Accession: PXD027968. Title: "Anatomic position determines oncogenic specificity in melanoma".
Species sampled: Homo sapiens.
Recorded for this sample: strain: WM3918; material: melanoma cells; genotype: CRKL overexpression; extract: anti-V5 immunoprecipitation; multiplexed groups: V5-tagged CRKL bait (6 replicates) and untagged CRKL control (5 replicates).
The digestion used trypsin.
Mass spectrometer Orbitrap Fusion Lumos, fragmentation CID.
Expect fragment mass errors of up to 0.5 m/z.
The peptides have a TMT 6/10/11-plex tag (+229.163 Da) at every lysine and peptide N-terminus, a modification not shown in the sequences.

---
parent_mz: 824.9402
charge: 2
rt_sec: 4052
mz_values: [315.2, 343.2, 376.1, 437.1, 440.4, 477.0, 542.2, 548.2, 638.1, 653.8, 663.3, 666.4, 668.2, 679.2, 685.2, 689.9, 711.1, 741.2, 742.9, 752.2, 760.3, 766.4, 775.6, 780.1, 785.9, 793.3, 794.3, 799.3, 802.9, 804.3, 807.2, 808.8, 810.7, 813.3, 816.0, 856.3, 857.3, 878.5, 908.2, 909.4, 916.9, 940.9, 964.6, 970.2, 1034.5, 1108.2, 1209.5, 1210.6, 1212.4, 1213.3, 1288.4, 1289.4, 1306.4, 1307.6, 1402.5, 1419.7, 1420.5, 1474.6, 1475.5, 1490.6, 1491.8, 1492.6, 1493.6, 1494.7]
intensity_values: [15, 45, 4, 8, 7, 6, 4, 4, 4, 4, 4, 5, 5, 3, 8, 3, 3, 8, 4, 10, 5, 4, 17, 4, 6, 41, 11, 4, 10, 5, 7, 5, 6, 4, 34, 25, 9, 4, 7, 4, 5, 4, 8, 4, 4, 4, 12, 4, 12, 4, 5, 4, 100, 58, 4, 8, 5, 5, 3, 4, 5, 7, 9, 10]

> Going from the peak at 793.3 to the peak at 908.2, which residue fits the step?
Subtraction gives 114.9, which matches the residue mass of aspartate (D) (115.0).

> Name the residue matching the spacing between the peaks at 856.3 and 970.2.
The spacing of 113.9 matches asparagine (N), whose residue mass is 114.0.

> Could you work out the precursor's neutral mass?
M = (m/z − 1.00728) × 2 = 1647.866 Da.

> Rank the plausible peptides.
LPTAEDNLEYVR, confident, 99%

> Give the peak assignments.
m/z 437.1: y3 +YVR
m/z 679.2: y5 +LE
m/z 793.3: y6 +N
m/z 908.2: y7 +D
m/z 1108.2: y9 +AE
m/z 1209.5: y10 +T
m/z 1306.4: y11 +P
m/z 653.8: y11++
m/z 343.2: b1 +L
m/z 741.2: b5
m/z 856.3: b6 +D
m/z 970.2: b7 +N
m/z 1212.4: b9 +LE
m/z 1474.6: b11 +YV
m/z 548.2: y4-H2O
m/z 1288.4: y11-H2O
m/z 315.2: a1
m/z 816.0: precursor-H2O++
m/z 794.3: y6 isotope
m/z 857.3: b6 isotope
m/z 909.4: y7 isotope
m/z 1210.6: y10 isotope
m/z 1213.3: b9 isotope
m/z 1307.6: y11 isotope
m/z 1475.5: b11 isotope

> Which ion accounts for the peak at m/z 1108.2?
m/z 1108.2 is labelled y9, which refers to the last 9 residues (AEDNLEYVR), charge 1+.